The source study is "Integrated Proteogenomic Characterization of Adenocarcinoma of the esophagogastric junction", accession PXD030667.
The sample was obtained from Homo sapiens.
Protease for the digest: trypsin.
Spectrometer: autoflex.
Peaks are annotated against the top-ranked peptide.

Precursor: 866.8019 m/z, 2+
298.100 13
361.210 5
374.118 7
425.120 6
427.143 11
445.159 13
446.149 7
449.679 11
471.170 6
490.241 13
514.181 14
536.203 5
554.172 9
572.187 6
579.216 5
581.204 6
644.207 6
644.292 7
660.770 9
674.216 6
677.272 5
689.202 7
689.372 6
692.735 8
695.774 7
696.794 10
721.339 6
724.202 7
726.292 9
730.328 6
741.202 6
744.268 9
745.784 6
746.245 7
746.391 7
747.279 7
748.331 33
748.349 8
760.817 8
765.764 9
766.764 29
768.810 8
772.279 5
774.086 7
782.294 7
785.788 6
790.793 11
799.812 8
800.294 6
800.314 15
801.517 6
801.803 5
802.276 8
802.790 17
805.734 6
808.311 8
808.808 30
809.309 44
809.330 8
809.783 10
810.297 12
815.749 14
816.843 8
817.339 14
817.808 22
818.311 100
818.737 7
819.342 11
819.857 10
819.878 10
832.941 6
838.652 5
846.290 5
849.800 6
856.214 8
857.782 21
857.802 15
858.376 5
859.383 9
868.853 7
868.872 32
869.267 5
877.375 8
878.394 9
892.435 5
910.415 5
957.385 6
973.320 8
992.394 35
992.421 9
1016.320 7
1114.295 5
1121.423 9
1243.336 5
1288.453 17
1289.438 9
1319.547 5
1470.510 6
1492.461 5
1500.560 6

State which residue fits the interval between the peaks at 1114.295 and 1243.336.
The residue matching the gap of 129.041 is glutamate (E), residue mass 129.043.

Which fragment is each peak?
361.210 y3, 490.241 y4, 748.331 y6, 877.375 y7, 992.394 y8, 1121.423 y9, 1288.453 y10, 802.276 y13++, 445.159 b4, 741.202 b6, 856.214 b7, 1114.295 b9, 1243.336 b10, 730.328 y6-H2O, 859.383 y7-H2O, 1470.510 y12-H2O, 695.774 y12-H3PO4++, 298.100 b3-H2O, 427.143 b4-H2O, 514.181 b5-H3PO4, 1016.320 b9-H3PO4, 817.808 prec-H3PO4++, 857.802 prec-H2O++, 374.118 EDE internal

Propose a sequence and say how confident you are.
EDAES(ph)EDEEEEDVK - 99%